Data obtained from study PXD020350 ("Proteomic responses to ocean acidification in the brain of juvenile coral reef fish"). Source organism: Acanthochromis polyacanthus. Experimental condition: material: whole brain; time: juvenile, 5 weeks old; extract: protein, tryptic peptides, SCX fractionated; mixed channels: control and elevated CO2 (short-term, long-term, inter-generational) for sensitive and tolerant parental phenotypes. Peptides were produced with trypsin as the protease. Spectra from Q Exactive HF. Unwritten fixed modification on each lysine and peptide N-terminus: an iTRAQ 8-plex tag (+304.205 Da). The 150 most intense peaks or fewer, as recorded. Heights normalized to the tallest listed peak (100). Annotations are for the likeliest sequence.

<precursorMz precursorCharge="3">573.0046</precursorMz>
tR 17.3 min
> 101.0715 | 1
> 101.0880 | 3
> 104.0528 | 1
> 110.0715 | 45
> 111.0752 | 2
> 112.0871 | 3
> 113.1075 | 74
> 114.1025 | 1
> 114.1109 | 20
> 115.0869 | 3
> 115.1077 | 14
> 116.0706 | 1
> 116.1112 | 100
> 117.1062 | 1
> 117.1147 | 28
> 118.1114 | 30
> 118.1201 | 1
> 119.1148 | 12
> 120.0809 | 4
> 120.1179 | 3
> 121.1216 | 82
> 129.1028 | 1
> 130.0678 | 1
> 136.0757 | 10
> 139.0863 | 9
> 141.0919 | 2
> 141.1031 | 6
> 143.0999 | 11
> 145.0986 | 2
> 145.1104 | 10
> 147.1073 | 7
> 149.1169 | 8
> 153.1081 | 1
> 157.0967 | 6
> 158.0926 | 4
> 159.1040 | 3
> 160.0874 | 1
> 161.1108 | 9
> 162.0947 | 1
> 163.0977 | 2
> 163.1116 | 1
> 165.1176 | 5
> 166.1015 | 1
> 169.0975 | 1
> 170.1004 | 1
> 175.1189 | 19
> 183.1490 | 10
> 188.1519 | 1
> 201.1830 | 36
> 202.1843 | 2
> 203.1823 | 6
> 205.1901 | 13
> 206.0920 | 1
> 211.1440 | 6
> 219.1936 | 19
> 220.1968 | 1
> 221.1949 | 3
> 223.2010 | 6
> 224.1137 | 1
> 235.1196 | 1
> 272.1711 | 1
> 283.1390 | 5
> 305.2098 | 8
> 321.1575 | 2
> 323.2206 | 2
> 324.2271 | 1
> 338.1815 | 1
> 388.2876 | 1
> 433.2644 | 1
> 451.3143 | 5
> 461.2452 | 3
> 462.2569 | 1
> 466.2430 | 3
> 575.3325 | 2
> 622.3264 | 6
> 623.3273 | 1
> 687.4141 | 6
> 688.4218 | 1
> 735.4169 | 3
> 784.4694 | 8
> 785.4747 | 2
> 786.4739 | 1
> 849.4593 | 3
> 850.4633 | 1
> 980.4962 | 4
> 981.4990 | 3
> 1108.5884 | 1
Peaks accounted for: 175.1189 (y1), 338.1815 (y2), 466.2430 (y4), 622.3264 (y6), 735.4169 (y7), 849.4593 (y8), 980.4962 (y9), 158.0926 (y1-NH3), 321.1575 (y2-NH3), 104.0528 (immonium M), 112.0871 (immonium R-NH3), 136.0757 (immonium Y), 305.2098 (cleaved tag), 113.1075 (reporter ion), 114.1025 (reporter ion), 114.1109 (reporter ion), 115.1077 (reporter ion), 116.1112 (reporter ion), 117.1062 (reporter ion), 117.1147 (reporter ion), 118.1114 (reporter ion), 118.1201 (reporter ion), 119.1148 (reporter ion), 120.1179 (reporter ion), 121.1216 (reporter ion), 623.3273 (y6 iso1), 850.4633 (y8 iso1), 981.4990 (y9 iso1)
First choice: KMNLGVGAYR
Conf.: firm
Formula: C62[13C]14H129N21[15N]2O19S; Monoisotopic mass: 1715.9966 Da; Mass error: -2.7 ppm; Share of listed intensity explained: 60%; Bond coverage: 7 of 9; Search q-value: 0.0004; Observed mass: 1715.992 Da; Order taken from the database: G5-V6, G7-A8